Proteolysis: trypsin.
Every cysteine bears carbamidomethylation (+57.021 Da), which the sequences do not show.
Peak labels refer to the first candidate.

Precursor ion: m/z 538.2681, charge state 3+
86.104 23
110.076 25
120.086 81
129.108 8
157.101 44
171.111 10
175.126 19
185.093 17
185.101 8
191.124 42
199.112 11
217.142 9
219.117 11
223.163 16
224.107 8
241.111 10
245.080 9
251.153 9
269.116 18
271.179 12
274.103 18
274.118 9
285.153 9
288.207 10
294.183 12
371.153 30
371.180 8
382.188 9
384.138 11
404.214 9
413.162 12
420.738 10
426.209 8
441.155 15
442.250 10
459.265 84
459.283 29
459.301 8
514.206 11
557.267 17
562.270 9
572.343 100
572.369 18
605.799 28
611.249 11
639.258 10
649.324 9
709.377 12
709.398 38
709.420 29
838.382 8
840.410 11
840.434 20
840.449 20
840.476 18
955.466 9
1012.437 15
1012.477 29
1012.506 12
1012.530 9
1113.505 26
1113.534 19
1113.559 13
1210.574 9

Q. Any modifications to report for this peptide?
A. Nope.

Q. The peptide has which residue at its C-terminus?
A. Arginine [R].

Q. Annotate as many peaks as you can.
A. y1 at 175.126; y2 at 288.207; y4 at 459.265; y5 at 572.343; y6 at 709.420; y7 at 840.449; y7^2 at 420.738; y8 at 955.466; y9 at 1012.506; y10 at 1113.559; y10^2 at 557.267; y11 at 1210.574; y11^2 at 605.799; y12^2 at 649.324; b2 at 219.117; y2-NH3 at 271.179; y4-NH3 at 442.250; a1 at 120.086; a2 at 191.124; internal TGD at 274.103; internal IGN at 285.153; internal PTGD at 371.153; internal MHI at 382.188; internal DMH at 384.138; internal GDMH at 441.155; internal PTGDMH at 639.258

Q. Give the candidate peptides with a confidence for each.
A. FAPSPTGDMHIGNLR
Estimated confidence: confident, 99%

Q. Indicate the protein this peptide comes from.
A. GlutamylGlutaminyl-tRNA synthetase (gltX2, O25360, Helicobacter pylori), residues 4 to 18.

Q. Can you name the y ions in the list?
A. y1, y2, y4, y5, y6, y7, y8, y9, y10, y11 and y12.